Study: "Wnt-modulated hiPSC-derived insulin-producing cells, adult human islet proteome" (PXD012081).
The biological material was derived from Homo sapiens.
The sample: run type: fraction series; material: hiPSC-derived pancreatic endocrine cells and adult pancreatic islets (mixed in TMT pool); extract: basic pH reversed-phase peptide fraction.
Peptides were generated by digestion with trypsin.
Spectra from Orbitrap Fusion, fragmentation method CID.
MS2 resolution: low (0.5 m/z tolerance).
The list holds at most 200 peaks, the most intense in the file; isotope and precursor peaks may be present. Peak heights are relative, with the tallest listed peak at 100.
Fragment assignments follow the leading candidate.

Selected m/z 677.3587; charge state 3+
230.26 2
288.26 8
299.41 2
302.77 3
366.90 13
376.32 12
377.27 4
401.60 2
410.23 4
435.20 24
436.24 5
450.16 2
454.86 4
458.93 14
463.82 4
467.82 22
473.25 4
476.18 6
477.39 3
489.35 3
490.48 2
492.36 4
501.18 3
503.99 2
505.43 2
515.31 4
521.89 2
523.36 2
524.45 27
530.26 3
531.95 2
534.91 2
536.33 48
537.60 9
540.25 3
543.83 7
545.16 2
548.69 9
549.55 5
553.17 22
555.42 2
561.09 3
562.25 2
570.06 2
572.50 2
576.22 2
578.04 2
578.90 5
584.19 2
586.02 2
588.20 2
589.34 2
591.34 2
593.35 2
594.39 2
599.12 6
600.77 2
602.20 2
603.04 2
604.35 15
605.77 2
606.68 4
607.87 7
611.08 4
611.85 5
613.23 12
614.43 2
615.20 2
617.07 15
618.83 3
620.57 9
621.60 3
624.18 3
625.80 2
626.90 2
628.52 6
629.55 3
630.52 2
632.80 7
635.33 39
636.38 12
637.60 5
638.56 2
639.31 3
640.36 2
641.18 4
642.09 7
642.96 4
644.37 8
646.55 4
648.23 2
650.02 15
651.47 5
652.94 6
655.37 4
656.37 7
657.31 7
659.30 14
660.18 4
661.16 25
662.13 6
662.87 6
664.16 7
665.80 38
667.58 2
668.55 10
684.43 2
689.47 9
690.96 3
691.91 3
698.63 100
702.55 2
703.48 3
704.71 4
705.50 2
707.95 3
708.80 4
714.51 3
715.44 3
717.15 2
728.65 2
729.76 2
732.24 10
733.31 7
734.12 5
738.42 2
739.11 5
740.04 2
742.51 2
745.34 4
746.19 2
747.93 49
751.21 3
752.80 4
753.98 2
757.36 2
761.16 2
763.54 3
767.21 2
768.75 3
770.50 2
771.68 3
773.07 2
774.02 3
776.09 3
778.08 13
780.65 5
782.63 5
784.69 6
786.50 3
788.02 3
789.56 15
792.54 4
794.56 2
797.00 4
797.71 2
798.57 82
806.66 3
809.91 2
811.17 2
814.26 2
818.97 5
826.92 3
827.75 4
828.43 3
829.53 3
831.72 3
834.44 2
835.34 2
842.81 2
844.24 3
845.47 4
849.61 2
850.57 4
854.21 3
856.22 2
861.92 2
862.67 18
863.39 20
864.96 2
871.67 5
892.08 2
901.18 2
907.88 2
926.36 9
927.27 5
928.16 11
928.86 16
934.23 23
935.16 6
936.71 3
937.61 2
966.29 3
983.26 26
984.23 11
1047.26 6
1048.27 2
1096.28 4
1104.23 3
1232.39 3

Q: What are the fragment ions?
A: 435.20 -> y3 +FLR | 536.33 -> y4 +T | 635.33 -> y5 +V | 926.36 -> y7 +QY | 983.26 -> y8 +G | 548.69 -> y9^2 +L | 650.02 -> y11^2 +SD | 778.08 -> y13^2 +QQ | 476.18 -> b2 +[TMT6plex]-M[Oxidation]V | 604.35 -> b3 +Q | 732.24 -> b4 +Q | 366.90 -> b4^2 | 934.23 -> b6 +SD | 467.82 -> b6^2 | 524.45 -> b7^2 +L | 553.17 -> b8^2 +G | 617.07 -> b9^2 +Q | 698.63 -> b10^2 +Y | 747.93 -> b11^2 +V | 928.86 -> b14^2 +TFL | 689.47 -> b10-H2O^2 | 789.56 -> b12-H2O^2 | 798.57 -> b12^2 or y6 | 436.24 -> y3 M+1 | 636.38 -> y5 M+1 | 927.27 -> y7 M+1 | 935.16 -> b6 M+1 | 984.23 -> y8 M+1

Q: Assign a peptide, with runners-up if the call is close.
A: [TMT6plex]-M[Oxidation]VQQSDLGQYVTFLR
Probability: 99%

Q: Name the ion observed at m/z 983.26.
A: At m/z 983.26: y8, corresponding to the last 8 residues (GQYVTFLR), charge 1+.

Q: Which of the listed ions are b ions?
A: b2, b3, b4, b6, b7, b8, b9, b10, b11 and b14.

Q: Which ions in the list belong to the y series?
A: y3, y4, y5, y7, y8, y9, y11 and y13.

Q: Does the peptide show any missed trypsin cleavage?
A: None present.